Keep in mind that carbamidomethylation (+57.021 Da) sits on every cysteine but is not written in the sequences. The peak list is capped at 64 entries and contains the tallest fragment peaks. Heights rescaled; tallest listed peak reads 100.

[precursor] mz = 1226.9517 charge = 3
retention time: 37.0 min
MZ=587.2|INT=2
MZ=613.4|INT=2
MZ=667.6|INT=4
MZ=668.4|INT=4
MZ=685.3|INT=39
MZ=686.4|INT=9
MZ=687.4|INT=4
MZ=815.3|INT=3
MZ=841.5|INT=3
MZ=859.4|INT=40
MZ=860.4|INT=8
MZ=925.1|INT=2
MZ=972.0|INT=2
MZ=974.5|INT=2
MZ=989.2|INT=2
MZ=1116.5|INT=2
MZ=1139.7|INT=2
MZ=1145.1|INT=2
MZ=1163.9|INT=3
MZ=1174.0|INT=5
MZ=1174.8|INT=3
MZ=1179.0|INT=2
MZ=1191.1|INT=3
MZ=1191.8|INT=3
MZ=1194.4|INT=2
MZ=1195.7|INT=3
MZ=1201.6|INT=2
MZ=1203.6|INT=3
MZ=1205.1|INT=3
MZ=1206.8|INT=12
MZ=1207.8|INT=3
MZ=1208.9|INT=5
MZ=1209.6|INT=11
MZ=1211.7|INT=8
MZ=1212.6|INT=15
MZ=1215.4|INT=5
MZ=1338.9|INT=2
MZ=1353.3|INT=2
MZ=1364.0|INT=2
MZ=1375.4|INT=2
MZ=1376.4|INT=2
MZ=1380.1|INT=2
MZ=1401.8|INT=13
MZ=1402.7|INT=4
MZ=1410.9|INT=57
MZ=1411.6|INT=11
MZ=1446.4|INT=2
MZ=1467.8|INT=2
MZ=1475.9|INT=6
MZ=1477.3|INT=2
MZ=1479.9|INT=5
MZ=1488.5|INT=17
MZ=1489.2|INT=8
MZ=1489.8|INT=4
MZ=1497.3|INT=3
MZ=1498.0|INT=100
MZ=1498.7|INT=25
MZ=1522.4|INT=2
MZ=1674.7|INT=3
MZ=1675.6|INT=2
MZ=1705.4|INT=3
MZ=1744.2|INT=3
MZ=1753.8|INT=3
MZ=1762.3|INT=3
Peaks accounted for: 668.4 (b6-NH3); 685.3 (b6); 686.4 (b6 isotope); 841.5 (y9-H2O); 859.4 (y9); 860.4 (y9 isotope); 974.5 (y10); 1116.5 (y12); 1191.1 (y26++); 1209.6 (b11-H2O); 1353.3 (b28++); 1401.8 (b29-H2O++ or y15-H2O); 1410.9 (b29++); 1498.0 (y32++); 1674.7 (y18); 1675.6 (y18 isotope)
Peptide call: RNVLSDSRPAMAPGSSHLGAPASTTTAADATPSGSLAR - probable, 90%
Modifications: none | Theoretical neutral mass: 3677.8180 Da | Intensity explained: 59% | Backbone bonds with an ion: 6 of 37 | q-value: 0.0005 | Organism: Homo sapiens | Measured neutral mass: 3677.833 Da | Order not shown by the fragments: R1-D6, S7-A12, P13-A20, P21-T26, A30-R38

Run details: Material from Homo sapiens was analysed. Conditions of this sample: material: cultured cells; health: colorectal cancer; mixed cell lines: SW480 (non-metastatic) and SW620 (metastatic). Proteins were digested with trypsin. The measurements were made on LTQ Orbitrap Velos. Fragment masses are of low resolution, good to about 0.5 m/z.